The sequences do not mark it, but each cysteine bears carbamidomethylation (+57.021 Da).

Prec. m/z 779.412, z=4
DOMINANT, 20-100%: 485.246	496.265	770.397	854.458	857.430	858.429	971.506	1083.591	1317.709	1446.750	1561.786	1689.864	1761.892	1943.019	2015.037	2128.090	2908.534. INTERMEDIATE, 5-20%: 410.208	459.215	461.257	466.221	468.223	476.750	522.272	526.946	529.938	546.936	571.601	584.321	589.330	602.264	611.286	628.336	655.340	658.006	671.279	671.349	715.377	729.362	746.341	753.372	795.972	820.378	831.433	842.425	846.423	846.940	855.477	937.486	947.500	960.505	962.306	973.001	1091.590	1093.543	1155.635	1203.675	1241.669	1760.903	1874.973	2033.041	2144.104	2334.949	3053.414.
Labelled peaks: 485.246 y3 +YFR, 584.321 y4 +V, 770.397 y5 +W, 857.430 y6 +S, 1083.591 y8 +LI, 1241.669 y10 +SA, 854.458 b7, 496.265 b8(2+) +H, 1203.675 b10 +VL, 1317.709 b11 +N, 1446.750 b12 +E, 1561.786 b13 +D, 1689.864 b14 +Q, 1760.903 b15 +A, 937.486 b16(2+) +L, 468.223 y3-17, 753.372 y5-17, 476.750 y7-18(2+), 715.377 b12-17(2+), 1943.019 b17-18, 2015.037 b18-17, 2128.090 b19-17, 410.208 internal-VYF
Shortlist:
1) LLRDENLHVLNEDQALSALISWVYFR (prob. 0.98)
Mods: none
Molecular formula: C142H220N38O41
Explained intensity: 52%
Cleavages seen: 14 of 25
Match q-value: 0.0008
Neutral mass: 3113.619 Da

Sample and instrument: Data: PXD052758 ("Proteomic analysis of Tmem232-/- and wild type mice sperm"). This one is from Mus musculus. Recorded for this sample: material: sperm from caudal epididymis; time: 8 weeks old; multiplexed genotypes: Tmem232 knockout and wild type. Protein cleavage by trypsin. What were the spectra measured on? timsTOF Pro. Fragment m/z values are singly charged equivalents where a charge could be assigned, and as recorded otherwise.